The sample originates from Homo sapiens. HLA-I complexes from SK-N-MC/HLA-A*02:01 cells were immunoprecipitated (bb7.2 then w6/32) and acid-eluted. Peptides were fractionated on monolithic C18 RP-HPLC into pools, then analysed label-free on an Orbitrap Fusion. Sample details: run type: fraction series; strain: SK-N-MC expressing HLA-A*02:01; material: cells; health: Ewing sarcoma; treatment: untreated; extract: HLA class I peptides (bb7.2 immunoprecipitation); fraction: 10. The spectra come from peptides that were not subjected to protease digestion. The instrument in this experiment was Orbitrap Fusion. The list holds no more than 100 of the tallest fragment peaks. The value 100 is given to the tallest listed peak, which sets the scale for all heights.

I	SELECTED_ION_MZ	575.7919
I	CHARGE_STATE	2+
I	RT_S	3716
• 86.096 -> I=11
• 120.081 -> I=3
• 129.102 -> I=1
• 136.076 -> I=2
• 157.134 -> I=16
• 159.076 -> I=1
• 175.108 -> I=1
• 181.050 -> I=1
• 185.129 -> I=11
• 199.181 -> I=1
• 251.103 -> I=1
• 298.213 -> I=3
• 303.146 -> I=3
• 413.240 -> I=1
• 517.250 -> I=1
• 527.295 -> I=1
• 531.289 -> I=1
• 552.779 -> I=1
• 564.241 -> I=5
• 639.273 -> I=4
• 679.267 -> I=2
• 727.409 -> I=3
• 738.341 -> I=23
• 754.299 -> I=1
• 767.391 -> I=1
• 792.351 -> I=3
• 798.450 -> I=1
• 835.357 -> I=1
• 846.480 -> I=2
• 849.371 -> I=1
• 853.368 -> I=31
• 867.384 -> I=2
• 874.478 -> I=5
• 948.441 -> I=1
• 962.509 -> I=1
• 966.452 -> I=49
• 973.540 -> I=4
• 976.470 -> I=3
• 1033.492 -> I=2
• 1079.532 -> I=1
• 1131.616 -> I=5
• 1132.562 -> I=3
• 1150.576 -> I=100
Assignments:
  86.096 L/I immonium
  136.076 Y immonium
  157.134 a2
  175.108 y2
  185.129 b2
  298.213 b3
  413.240 b4
  517.250 b9 2+
  564.241 int DYRE
  738.341 y6
  835.357 y7-H2O
  853.368 y7
  948.441 y8-H2O
  966.452 y8
  976.470 b8
  1033.492 b9
  1079.532 y9
  1150.576 parent
Matches:
1. ALLDYREDGV (very high)
Molecular formula: C50H79N13O18
Precursor mass error: +2.3 ppm
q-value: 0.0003
Source protein: Translationally-controlled tumor protein (TPT1, P13693)
Location: 147-156